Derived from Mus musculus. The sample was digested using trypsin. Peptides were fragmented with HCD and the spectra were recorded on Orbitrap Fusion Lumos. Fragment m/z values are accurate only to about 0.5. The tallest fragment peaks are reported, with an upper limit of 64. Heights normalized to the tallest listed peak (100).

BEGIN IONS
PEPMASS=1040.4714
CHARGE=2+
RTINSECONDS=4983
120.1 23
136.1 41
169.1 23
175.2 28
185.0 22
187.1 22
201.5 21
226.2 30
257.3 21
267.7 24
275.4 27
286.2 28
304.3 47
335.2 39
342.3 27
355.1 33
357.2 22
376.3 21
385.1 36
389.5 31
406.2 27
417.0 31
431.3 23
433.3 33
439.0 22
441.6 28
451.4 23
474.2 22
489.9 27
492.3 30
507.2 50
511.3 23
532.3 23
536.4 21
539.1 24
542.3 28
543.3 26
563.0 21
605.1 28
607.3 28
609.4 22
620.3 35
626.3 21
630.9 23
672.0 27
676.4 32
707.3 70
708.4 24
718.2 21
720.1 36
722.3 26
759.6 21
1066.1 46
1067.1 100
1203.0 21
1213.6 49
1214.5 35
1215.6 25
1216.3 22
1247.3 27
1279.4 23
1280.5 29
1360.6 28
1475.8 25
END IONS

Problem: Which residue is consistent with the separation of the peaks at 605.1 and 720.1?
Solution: The gap comes to 115.0. The residue that fits is aspartate (D), residue mass 115.0.

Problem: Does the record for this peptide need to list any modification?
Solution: Yep: carbamidomethylation on C17.

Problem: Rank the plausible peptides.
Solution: SSEMGLDFFPVYSITAC[+57.0215]R 0.90

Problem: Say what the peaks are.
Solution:
- 335.2: y2
- 406.2: y3
- 507.2: y4
- 620.3: y5
- 707.3: y6
- 1213.6: y10
- 607.3: y10++
- 1360.6: y11
- 1475.8: y12
- 304.3: b3
- 492.3: b5
- 605.1: b6
- 720.1: b7
- 286.2: b3-H2O
- 417.0: b4-H2O
- 474.2: b5-H2O
- 175.2: y1 or b2
- 120.1: immonium F
- 136.1: immonium Y
- 708.4: y6 isotope
- 1214.5: y10 isotope

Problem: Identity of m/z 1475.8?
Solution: Ion: y12. m/z: 1475.8. Corresponds to the last 12 residues (DFFPVYSITACR), charge 1+.

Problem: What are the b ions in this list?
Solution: b3, b5, b6 and b7.